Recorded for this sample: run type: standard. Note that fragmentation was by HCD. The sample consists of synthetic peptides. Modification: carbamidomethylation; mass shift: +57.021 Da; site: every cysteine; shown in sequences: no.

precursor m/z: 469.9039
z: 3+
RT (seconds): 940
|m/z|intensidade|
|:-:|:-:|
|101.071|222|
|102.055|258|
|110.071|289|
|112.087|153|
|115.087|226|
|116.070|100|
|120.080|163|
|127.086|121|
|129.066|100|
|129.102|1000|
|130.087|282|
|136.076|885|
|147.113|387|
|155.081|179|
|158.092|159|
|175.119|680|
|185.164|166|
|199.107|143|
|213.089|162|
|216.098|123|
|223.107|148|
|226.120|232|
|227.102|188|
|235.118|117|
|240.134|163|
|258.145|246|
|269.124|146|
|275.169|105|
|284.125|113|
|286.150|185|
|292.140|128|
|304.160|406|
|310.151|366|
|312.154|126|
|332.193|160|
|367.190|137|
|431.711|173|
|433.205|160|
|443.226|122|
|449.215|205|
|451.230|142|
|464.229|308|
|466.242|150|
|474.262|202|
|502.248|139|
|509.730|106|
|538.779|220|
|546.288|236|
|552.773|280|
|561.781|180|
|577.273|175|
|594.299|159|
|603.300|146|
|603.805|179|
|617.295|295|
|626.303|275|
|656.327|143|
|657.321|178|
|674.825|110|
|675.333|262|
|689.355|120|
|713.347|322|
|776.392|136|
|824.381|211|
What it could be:
1. REYQRELEER [99%]
Modifications: none
Error: -0.3 ppm
Matched intensity: 42%
Precursor neutral mass: 1406.690 Da
Order taken from the database: none
Peak assignments:
imm. Q	101.071
imm. E	102.055
imm. R-NH3	112.087
imm. Y	136.076
y(1)-NH3	158.092
y(1)	175.119
b(2)-NH3	269.124
b(2)	286.150
y(2)	304.160
b(5)++	367.190
b(6)++	431.711
y(3)	433.205
b(3)	449.215
precursor-NH3+++	464.229
y(4)	546.288
b(8)++	552.773
y(8)++	561.781
b(4)	577.273
b(9)++	617.295
y(9)++	626.303
y(5)-H2O	657.321
y(5)	675.333